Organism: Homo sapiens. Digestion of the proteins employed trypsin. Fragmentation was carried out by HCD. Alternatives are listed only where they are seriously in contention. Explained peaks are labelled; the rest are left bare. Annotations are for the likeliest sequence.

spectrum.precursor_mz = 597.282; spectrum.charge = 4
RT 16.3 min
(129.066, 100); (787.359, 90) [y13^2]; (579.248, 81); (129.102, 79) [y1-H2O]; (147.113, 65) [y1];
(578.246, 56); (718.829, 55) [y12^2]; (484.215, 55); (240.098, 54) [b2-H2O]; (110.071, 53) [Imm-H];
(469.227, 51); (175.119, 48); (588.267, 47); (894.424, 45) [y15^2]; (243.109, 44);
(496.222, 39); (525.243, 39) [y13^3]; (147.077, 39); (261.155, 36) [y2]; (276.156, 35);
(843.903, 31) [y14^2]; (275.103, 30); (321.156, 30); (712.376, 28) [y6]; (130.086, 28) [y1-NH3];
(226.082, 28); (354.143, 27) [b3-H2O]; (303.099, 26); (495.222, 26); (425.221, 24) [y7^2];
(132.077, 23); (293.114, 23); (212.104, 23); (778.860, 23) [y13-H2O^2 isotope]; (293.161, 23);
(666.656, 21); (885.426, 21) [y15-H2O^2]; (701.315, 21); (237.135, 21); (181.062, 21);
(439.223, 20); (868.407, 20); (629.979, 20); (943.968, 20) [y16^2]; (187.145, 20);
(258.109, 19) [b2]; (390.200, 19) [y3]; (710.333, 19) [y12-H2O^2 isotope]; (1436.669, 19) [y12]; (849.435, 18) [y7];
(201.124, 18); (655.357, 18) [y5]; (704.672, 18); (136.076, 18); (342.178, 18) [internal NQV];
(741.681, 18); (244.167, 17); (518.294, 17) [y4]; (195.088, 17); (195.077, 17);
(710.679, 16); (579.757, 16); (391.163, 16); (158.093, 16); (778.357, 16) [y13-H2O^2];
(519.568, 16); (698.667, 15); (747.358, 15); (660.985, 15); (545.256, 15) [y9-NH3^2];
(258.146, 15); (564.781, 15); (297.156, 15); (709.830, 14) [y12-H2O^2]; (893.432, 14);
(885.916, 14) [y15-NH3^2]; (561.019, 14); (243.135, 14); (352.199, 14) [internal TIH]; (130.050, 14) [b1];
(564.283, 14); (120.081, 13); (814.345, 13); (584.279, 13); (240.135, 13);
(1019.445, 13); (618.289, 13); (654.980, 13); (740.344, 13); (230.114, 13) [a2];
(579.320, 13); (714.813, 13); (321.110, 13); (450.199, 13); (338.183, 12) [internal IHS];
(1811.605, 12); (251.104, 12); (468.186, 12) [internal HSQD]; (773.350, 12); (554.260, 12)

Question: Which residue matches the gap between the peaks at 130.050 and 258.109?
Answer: The gap is 128.059, which matches glutamine (Q), residue mass 128.059.

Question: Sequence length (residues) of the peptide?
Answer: 20 amino acid residues.

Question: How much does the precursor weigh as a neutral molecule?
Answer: Evaluating 4 × (m/z − 1.00728) gives 2385.099 Da.

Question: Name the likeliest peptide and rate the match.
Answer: (ac)-SQNQVTIHSQDQEHGHKENK
Posterior probability: 0.99
Next best: none close